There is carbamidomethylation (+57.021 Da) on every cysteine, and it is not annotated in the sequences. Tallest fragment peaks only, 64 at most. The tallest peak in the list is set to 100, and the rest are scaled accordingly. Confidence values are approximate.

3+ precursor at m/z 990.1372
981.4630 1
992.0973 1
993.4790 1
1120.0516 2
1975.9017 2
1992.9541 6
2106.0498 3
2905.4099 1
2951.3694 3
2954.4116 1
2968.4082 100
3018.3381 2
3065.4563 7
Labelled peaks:
1992.9541  y18
2106.0498  y19 +L
1975.9017  y18-NH3
2968.4082  precursor
What it could be:
1. LEN(+0.98)NM(+15.99)LMLPSVRPQDAGTYVCTATNR (0.20)
2. LENN(+0.98)M(+15.99)LMLPSVRPQDAGTYVCTATNR (0.20)
3. LEN(+0.98)NMLM(+15.99)LPSVRPQDAGTYVCTATNR (0.15)
The peaks do not settle the modification site.
Precursor neutral mass: 2967.390 Da

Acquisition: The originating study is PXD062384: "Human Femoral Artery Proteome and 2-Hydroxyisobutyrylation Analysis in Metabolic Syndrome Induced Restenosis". Organism: Homo sapiens. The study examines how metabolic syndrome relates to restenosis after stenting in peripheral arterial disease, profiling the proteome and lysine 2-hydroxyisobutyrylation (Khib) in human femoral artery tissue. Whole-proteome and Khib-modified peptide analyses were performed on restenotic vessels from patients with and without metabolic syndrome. Protease used: trypsin. The measurements were made on timsTOF Pro. The software merged each recognised isotope cluster into one peak at charge 1.